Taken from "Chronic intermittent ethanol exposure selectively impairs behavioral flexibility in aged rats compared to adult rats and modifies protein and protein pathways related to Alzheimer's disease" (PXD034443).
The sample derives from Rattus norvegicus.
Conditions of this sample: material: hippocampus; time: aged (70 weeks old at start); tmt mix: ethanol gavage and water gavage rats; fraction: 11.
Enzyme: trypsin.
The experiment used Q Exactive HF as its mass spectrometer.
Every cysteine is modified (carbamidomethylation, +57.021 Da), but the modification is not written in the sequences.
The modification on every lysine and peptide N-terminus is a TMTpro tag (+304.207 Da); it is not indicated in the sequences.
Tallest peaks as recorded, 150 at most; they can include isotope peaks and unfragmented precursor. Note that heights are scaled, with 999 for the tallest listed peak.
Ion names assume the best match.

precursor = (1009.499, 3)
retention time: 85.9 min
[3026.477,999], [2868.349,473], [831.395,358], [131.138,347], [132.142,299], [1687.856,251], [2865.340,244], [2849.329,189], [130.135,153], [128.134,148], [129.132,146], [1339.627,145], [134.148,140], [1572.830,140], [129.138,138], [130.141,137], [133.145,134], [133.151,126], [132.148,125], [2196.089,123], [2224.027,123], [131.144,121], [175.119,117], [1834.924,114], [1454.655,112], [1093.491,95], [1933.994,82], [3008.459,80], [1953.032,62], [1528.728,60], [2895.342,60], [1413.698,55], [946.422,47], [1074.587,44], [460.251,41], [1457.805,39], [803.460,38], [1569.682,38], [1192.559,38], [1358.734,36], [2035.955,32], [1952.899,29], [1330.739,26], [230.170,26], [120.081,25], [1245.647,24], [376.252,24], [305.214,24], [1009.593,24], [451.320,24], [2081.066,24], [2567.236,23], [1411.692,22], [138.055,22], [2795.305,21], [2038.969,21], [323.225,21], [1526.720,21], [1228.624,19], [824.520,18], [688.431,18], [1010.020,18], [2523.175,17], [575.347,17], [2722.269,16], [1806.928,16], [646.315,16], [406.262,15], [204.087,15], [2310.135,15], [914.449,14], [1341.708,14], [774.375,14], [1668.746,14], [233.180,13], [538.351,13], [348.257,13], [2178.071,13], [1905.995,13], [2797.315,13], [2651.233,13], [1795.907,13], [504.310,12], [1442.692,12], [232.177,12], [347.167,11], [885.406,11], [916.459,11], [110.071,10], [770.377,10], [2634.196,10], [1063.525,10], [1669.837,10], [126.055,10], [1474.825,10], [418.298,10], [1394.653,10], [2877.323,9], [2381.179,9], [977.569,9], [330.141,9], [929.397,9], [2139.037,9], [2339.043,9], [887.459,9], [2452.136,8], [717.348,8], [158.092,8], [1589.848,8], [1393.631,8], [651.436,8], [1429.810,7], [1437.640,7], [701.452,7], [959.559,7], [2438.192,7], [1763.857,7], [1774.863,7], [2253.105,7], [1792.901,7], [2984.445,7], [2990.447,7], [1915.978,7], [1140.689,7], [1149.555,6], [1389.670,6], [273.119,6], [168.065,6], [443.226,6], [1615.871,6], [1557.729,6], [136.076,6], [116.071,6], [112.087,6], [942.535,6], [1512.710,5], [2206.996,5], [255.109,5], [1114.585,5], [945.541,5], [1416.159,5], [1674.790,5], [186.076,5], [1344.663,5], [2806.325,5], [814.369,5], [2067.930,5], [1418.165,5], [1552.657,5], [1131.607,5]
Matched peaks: y1 +R = 175.119; y3 +GD = 347.167; y4 +I = 460.251; y6 +GE = 646.315; y7 +A = 717.348; y8 +G = 774.375; y9 +G = 831.395; y10 +D = 946.422; y11 +F = 1093.491; y12 +V = 1192.559; y13 +F = 1339.627; y14 +D = 1454.655; y15 +D = 1569.682; y16 +V = 1668.746; y19 +GNL = 1952.899; y20 +D = 2067.930; y21 +R = 2224.027; y22 +D = 2339.043; y23 +L = 2452.136; y24 +A = 2523.175; y25 +Q = 2651.233; b1 +A = 376.252; b2 +Q = 504.310; b3 +A = 575.347; b4 +L = 688.431; b5 +D = 803.460; b6 +R = 959.559; b7 +D = 1074.587; b8 +G = 1131.607; b9 +N = 1245.647; b10 +L = 1358.734; b11 +V = 1457.805; b12 +D = 1572.830; b13 +D = 1687.856; b14 +F = 1834.924; b15 +V = 1933.994; b16 +F = 2081.066; b17 +D = 2196.089; b18 +G = 2253.105; b19 +G = 2310.135; b20 +A = 2381.179; b21 +G = 2438.192; b22 +E = 2567.236; y1-17 = 158.092; y2-17 = 273.119; y3-17 = 330.141; y4-17 = 443.226; y9-17 = 814.369; y10-17 = 929.397; y14-17 = 1437.640; y15-17 = 1552.657; y21-17 = 2206.996; y25-17 = 2634.196; b6-17 = 942.535; b8-17 = 1114.585; b9-17 = 1228.624; b10-17 = 1341.708; b13-18 = 1669.837; b15-18 = 1915.978; b17-18 = 2178.071; b25-17^2+ = 1418.165; a1 = 348.257; a10 = 1330.739; a11 = 1429.810; a14 = 1806.928; a15 = 1905.995; prec = 3026.477; immonium R-17 = 112.087; immonium F = 120.081; whole tag = 305.214; tag reporter = 128.134; tag reporter = 129.132; tag reporter = 129.138; tag reporter = 130.135; tag reporter = 130.141; tag reporter = 131.138; tag reporter = 131.144; tag reporter = 132.142; tag reporter = 132.148; tag reporter = 133.145; tag reporter = 133.151; tag reporter = 134.148
Putative peptide: AQALDRDGNLVDDFVFDGGAGEIGDR
Confidence: 99%
Close rivals: none
Elemental formula: C123[13C]7H201N35[15N]2O46 | Explained intensity: 75% | Protein: L-2-hydroxyglutarate dehydrogenase, mitochondrial (L2hgdh, D3ZVS2) | Position in protein: 414-439 | Precursor neutral mass: 3025.475 Da